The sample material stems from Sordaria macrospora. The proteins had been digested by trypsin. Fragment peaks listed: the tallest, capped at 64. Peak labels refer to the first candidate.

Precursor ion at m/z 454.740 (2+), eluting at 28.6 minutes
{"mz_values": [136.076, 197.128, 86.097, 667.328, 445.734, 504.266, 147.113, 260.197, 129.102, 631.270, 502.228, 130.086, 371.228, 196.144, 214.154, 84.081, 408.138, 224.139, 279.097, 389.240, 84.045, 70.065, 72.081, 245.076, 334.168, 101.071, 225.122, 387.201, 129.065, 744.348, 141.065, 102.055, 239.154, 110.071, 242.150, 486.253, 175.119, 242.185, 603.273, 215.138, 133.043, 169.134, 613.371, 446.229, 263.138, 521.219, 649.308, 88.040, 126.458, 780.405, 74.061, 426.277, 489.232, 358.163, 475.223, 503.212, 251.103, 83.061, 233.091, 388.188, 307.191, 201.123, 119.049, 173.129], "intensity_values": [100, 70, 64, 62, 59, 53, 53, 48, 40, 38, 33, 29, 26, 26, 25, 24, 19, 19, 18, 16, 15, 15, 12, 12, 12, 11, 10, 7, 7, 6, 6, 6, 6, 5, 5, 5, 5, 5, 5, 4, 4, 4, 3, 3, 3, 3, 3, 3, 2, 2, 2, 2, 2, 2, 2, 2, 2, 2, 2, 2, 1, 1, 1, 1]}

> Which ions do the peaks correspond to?
- 147.113: y1
- 260.197: y2
- 389.240: y3
- 504.266: y4
- 667.328: y5
- 334.168: y5 2+
- 242.150: b2
- 129.102: y1-H2O
- 130.086: y1-NH3
- 242.185: y2-H2O
- 371.228: y3-H2O
- 486.253: y4-H2O
- 224.139: b2-H2O
- 225.122: b2-NH3
- 387.201: b3-H2O
- 388.188: b3-NH3
- 502.228: b4-H2O
- 503.212: b4-NH3
- 631.270: b5-H2O
- 101.071: a1
- 214.154: a2
- 445.734: precursor-H2O 2+
- 446.229: precursor-NH3 2+
- 245.076: internal-DE
- 251.103: internal-YD-CO
- 279.097: internal-YD
- 358.163: internal-DEL
- 408.138: internal-YDE
- 84.045: Imm-E-H2O
- 84.081: Imm-K-NH3
- 86.097: Imm-L/I
- 88.040: Imm-D
- 102.055: Imm-E
- 136.076: Imm-Y

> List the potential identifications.
QLYDELK, 99%

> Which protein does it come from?
Farnesyl diphosphate synthase (SMACR_03244, A0A8S9A2J7), residues 295 to 301.

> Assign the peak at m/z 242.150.
The ion observed at m/z 242.150 is b2. It represents the first 2 residues (QL), charge 1+.